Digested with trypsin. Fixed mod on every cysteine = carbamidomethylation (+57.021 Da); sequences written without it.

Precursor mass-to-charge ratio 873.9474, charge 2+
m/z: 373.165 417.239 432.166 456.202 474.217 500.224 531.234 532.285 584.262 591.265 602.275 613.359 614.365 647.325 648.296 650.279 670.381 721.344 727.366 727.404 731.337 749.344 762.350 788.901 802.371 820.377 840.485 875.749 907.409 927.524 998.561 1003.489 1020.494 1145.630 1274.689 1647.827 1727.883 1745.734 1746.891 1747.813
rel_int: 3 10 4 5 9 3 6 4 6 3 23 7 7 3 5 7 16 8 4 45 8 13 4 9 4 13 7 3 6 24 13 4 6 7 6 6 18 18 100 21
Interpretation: VASDTGAFASLGGPVLER
Probability correct: 99%
Runners-up: none in contention
Molecular formula: C76H123N21O26
Theoretical neutral mass: 1745.8948 Da
Precursor error: -8.3 ppm
Intensity explained: 75%
Cleavages seen: 13 of 17
Measured neutral mass: 1745.880 Da
Order not fixed by the main ion series: S3-D4, P14-V15, L16-R18
Fragment assignments: precursor 1746.891; y7 727.404; y9 927.524; b7 602.275; y6 670.381; b8 749.344; b9 820.377; y10 998.561; y3 417.239; y16++ 788.901; b5 474.217; a8 721.344; b8-H2O 731.337; y11 1145.630; y8 840.485; y5 613.359; b11 1020.494; b7-H2O 584.262; b6 531.234; b10 907.409; y17 1647.827; b5-H2O 456.202; b9-H2O 802.371; b4 373.165